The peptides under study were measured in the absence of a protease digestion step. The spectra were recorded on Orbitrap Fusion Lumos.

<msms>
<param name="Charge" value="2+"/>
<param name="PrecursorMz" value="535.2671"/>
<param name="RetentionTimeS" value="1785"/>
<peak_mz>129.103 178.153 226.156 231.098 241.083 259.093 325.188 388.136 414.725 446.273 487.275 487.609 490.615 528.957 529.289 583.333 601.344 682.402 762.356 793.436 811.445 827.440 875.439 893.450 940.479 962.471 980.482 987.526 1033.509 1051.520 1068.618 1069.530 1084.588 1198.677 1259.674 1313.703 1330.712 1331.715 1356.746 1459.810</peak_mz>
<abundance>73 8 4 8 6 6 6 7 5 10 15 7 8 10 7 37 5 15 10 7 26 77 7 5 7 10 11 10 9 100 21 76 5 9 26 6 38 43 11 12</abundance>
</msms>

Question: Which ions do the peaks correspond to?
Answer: 231.10 = a2, 241.08 = b2-H2O, 259.09 = b2, 388.14 = b3, 446.27 = y4, 583.33 = y5, 682.40 = y6, 762.36 = b6-H2O, 793.44 = y7-H2O, 811.45 = y7, 875.44 = b7-H2O, 893.45 = b7, 940.48 = y8, 962.47 = b8-H2O, 980.48 = b8, 1069.53 = precursor

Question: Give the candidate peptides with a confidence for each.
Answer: EEEVHRLSA (near certain)

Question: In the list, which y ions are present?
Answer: y4, y5, y6, y7 and y8.

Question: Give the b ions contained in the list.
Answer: b2, b3, b7 and b8.